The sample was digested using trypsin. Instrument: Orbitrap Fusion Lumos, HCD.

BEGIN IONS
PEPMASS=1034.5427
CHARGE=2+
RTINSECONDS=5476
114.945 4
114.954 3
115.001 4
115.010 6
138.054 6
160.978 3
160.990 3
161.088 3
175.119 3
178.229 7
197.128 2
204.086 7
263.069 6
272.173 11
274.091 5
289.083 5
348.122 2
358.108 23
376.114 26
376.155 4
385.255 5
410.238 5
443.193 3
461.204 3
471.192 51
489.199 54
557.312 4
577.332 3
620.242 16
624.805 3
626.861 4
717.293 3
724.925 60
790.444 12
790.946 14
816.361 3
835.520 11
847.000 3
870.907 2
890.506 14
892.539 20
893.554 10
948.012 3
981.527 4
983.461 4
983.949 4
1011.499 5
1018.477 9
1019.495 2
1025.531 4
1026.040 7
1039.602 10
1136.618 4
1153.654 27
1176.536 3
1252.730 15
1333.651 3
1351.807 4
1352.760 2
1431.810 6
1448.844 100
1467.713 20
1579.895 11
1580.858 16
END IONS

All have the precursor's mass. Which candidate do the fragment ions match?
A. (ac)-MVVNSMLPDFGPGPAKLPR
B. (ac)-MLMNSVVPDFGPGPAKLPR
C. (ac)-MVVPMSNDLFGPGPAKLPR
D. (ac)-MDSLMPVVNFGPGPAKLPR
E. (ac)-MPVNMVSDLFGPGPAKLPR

Choice D ((ac)-MDSLMPVVNFGPGPAKLPR). The number of matched b and y ions is 8 for A, 8 for B, 8 for C, 25 for D and 8 for E.

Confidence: 99%
Annotated peaks: 175.12 is y1; 197.13 is int. PV; 272.17 is y2; 289.08 is b2; 348.12 is a3; 358.11 is b3-H2O; 376.11 is b3; 385.26 is y3; 410.24 is int. PVVN; 471.19 is b4-H2O; 489.20 is b4; 557.31 is int. PVVNF; 577.33 is y11 2+; 620.24 is b5; 626.86 is y12 2+; 717.29 is b6; 724.93 is y14 2+; 790.44 is y15 2+; 790.95 is y15 2+ 13C; 816.36 is b7; 835.52 is y8; 847.00 is y16 2+; 890.51 is y17 2+; 892.54 is y9; 948.01 is y18 2+; 1025.53 is precursor-H2O 2+; 1026.04 is precursor-NH3 2+; 1039.60 is y10; 1136.62 is y11-NH3; 1153.65 is y11; 1176.54 is b10; 1252.73 is y12; 1351.81 is y13; 1431.81 is y14-NH3; 1448.84 is y14; 1579.90 is y15